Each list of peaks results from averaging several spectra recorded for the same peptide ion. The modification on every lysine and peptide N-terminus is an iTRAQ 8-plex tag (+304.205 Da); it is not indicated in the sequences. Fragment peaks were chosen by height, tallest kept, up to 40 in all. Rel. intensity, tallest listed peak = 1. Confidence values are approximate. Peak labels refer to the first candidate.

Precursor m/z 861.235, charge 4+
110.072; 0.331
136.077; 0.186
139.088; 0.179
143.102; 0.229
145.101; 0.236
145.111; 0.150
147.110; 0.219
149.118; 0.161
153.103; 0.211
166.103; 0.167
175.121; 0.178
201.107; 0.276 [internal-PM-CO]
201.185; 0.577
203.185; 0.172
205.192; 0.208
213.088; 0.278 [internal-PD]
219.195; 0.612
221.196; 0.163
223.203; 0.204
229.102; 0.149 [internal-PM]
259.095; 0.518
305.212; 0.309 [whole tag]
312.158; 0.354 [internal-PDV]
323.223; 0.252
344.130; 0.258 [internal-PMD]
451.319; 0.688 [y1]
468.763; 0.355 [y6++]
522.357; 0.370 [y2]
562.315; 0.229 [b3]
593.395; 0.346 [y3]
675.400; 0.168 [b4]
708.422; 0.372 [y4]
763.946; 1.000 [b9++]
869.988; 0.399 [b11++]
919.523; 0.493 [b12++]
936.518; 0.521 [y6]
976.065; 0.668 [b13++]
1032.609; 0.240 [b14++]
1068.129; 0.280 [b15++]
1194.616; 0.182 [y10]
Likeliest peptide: GAELANSFKPDVIIALGGGSPMDAAK 99%
Formula: C132[13C]21H253N38[15N]3O45S; Source protein: Bifunctional aldehyde-alcohol dehydrogenase AdhE (adhE, P0A9Q7); Position in protein: 528-553

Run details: Taxon: Escherichia coli. Fragmentation used: HCD.